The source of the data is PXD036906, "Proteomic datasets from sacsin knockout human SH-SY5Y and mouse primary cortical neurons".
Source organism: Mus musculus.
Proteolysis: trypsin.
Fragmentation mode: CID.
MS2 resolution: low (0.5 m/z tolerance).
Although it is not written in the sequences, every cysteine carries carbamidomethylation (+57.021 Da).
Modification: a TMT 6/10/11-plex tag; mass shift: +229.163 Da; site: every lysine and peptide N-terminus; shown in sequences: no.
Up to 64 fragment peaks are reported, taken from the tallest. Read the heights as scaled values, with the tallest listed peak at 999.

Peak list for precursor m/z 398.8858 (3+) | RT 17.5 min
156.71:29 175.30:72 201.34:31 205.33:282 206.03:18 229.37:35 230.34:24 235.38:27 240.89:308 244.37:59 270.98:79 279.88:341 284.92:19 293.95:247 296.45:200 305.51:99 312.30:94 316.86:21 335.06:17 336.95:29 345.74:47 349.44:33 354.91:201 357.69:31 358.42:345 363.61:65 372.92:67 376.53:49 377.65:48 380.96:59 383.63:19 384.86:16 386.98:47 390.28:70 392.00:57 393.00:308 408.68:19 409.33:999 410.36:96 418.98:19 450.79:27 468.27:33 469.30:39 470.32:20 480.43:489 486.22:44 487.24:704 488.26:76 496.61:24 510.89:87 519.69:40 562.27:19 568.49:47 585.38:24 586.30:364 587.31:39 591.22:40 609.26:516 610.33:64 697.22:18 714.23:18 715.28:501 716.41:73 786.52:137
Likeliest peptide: QEVEAPHR
Match confidence: near certain, 99%
Formula: C48[13C]4H84N15[15N]O16 | Backbone bonds with an ion: 7 of 7 | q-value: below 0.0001 | Source protein: Protein Shroom2 (Shroom2, A2ALU4) | Location: 1136-1143 | Taxon: Mus musculus | Observed mass: 1193.636 Da
Ion assignments:
156.71 29 unassigned
175.30 72 y1
201.34 31 unassigned
205.33 282 y3++
206.03 18 unassigned
229.37 35 unassigned
230.34 24 unassigned
235.38 27 unassigned
240.89 308 y4++
244.37 59 unassigned
270.98 79 unassigned
279.88 341 y7+++
284.92 19 unassigned
293.95 247 b3++
296.45 200 y5-H2O++
305.51 99 y5++
312.30 94 y2
316.86 21 unassigned
335.06 17 unassigned
336.95 29 unassigned
345.74 47 unassigned
349.44 33 unassigned
354.91 201 y6++
357.69 31 unassigned
358.42 345 b1 or b4++
363.61 65 unassigned
372.92 67 unassigned
376.53 49 unassigned
377.65 48 unassigned
380.96 59 unassigned
383.63 19 unassigned
384.86 16 unassigned
386.98 47 unassigned
390.28 70 unassigned
392.00 57 unassigned
393.00 308 prec-H2O+++
408.68 19 unassigned
409.33 999 y3
410.36 96 y3 13C
418.98 19 unassigned
450.79 27 unassigned
468.27 33 unassigned
469.30 39 unassigned
470.32 20 unassigned
480.43 489 y4
486.22 44 unassigned
487.24 704 b2
488.26 76 b2 13C
496.61 24 unassigned
510.89 87 b7++
519.69 40 unassigned
562.27 19 unassigned
568.49 47 b3-H2O
585.38 24 unassigned
586.30 364 b3
587.31 39 b3 13C
591.22 40 unassigned
609.26 516 y5
610.33 64 y5 13C
697.22 18 unassigned
714.23 18 unassigned
715.28 501 b4
716.41 73 b4 13C
786.52 137 b5